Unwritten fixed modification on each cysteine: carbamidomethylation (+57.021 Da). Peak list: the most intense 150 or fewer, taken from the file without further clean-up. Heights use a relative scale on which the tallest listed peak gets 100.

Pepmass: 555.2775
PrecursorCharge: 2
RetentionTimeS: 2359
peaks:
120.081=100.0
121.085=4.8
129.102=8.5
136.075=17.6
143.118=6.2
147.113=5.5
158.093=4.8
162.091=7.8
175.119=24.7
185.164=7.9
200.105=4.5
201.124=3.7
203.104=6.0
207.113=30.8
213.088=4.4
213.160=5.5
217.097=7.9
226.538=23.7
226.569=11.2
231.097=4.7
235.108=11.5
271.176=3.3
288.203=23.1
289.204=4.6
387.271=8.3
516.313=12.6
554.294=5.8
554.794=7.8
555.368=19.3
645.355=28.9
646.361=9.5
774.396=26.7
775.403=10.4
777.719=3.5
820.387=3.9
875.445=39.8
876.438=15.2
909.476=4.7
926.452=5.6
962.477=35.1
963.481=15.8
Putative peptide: FSTEEEVLR, probability 99%
Mods: none
Chemical formula: C48H76N12O18
Calculated mass: 1108.5401 Da
Backbone bonds with an ion: 8 of 8
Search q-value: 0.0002
Measured neutral mass: 1108.540 Da
Order taken from the database: none
Labelled peaks:
imm. F	120.081
y7	875.445
y8	962.477
a2	207.113
y5	645.355
y6	774.396
y1	175.119
y2	288.203
y8 isotope	963.481
y4	516.313
b2	235.108
y6 isotope	775.403
y5 isotope	646.361
y3	387.271
b2-18	217.097
int. VL-28	185.164
int. TE-28	203.104
int. VL	213.160
y1-17	158.093
imm. F isotope	121.085
int. TE	231.097
y2 isotope	289.204
int. TE-18	213.088
y2-17	271.176

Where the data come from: Sample: Fomitopsis pinicola. The protease used was trypsin. Mass spectrometer used: Orbitrap Exploris 480.